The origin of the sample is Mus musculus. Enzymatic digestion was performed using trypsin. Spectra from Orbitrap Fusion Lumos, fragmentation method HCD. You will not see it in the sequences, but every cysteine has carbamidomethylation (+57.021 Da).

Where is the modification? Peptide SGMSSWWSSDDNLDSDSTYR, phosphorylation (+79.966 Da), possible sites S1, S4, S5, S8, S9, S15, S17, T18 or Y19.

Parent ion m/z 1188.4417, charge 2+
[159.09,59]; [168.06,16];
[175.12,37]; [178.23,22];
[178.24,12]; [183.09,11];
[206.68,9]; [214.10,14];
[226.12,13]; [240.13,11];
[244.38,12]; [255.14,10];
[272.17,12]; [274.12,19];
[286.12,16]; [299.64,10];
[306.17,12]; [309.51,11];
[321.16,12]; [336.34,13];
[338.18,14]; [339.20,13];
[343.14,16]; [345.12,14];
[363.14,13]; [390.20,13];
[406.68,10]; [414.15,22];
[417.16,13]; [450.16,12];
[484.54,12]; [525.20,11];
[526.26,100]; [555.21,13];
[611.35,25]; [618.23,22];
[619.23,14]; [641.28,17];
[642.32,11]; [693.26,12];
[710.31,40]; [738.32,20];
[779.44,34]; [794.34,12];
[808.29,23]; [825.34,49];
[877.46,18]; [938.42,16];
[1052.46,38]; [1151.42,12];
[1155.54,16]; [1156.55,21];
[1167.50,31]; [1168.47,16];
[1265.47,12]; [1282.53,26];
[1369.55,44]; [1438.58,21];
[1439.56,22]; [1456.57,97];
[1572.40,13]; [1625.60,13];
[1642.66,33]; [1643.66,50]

The peptide is SGMSSWWSSDDNLDS[Phospho]DSTYR; the site is S15. The ion evidence from y4 at 526.26 and y5 at 641.28 matches a modified S15 and not a modification on S17. Evidence: y4 at 526.26 and y5 at 641.28. Fits S15. Does not fit T18. Evidence: y2 at 338.18, y4 at 526.26 and y5 at 641.28. Fits S15. Does not fit Y19.

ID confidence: 0.98
Matched peaks:
mz,ion
175.12,y1
338.18,y2
526.26,y4
641.28,y5
808.29,y6
1265.47,y10
363.14,b4
450.16,b5
321.16,y2-NH3
710.31,y6-H3PO4
825.34,y7-H3PO4
938.42,y8-H3PO4
1052.46,y9-H3PO4
1167.50,y10-H3PO4
1282.53,y11-H3PO4
1369.55,y12-H3PO4
1456.57,y13-H3PO4
1642.66,y14-H3PO4
345.12,b4-H2O
618.23,b6-H2O
274.12,int. SW
159.09,immonium W
1643.66,y14-H3PO4 13C